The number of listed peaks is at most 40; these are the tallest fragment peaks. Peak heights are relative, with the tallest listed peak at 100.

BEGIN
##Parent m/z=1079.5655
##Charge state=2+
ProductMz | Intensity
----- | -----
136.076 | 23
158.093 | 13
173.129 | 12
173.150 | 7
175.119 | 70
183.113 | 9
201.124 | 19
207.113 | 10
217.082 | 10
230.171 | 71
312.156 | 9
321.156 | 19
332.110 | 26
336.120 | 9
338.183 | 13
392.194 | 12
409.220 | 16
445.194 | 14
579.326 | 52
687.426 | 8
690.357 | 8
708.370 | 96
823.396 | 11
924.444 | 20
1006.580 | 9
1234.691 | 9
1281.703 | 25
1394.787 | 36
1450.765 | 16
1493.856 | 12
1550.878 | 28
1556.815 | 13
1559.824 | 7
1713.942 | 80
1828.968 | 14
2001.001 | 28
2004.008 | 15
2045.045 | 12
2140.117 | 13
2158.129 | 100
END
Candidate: LSEDYGVLK[TMT6plex]TDEGIAYR (prob. 99%)
Mods: a TMT 6/10/11-plex tag on K9
Molecular formula: C93[13C]4H153N22[15N]O32
Error: +0.4 ppm
Bonds covered: 15 of 16
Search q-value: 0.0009
Protein's organism: Homo sapiens
Observed mass: 2157.116 Da
Order not fixed by the main ion series: G13-I14
Matched peaks: 2158.129 -> prec, 708.370 -> y6, 1713.942 -> y13, 230.171 -> tag ion, 175.119 -> y1, 579.326 -> y5, 1394.787 -> y10, 1550.878 -> y12, 332.110 -> int. SED, 1281.703 -> y9, 136.076 -> Y immonium, 924.444 -> y8, 201.124 -> b2, 321.156 -> y2-NH3, 1450.765 -> b11, 409.220 -> y3, 1828.968 -> y14, 445.194 -> b4, 158.093 -> y1-NH3, 338.183 -> y2, 2045.045 -> y16, 1493.856 -> y11, 392.194 -> y3-NH3, 173.129 -> a2, 823.396 -> y7, 217.082 -> int. SE, 336.120 -> int. DYG, 183.113 -> b2-H2O, 312.156 -> b3-H2O, 1234.691 -> b9, 690.357 -> y6-H2O, 687.426 -> int. LK[TMT6plex]TD

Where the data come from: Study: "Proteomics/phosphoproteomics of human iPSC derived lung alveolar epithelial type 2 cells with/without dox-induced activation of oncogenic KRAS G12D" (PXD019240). This sample is of Homo sapiens origin. Recorded for this sample: strain: iPSC line with NKX2-1 GFP and SFTPC tdTomato reporters; material: iPSC-derived alveolar epithelial type 2 cells; genotype: doxycycline-inducible KRAS G12D in AAVS1; extract: whole proteome; tmt mix: doxycycline vs vehicle. The protease used was trypsin. Mass spectrometer: Q Exactive HF-X. Fragments with a clear isotope pattern were recalculated as singly charged ions.